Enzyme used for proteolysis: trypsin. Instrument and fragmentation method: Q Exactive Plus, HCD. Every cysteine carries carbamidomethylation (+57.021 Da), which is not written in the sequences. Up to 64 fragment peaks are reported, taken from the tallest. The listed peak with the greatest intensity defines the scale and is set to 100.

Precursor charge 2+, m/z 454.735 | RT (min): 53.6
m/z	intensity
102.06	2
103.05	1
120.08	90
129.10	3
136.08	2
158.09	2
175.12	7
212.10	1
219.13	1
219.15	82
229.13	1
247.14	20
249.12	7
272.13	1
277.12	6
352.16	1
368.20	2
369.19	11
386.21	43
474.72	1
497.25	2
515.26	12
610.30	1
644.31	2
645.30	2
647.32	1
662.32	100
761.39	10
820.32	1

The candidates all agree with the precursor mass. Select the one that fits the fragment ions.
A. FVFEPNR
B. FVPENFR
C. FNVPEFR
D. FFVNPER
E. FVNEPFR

FVFEPNR (A). Matched b and y ions: 6 for A, 4 for B, 2 for C, 3 for D and 4 for E.

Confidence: 99%
Labelled peaks:
y1	175.12
y3	386.21
y4	515.26
y5	662.32
y6	761.39
b2	247.14
y1-NH3	158.09
y2-NH3	272.13
y3-H2O	368.20
y3-NH3	369.19
y4-H2O	497.25
y4-H2O++	249.12
y5-H2O	644.31
y5-NH3	645.30
b2-H2O	229.13
a2	219.15
internal PN	212.10
internal FE	277.12
immonium E	102.06
immonium F	120.08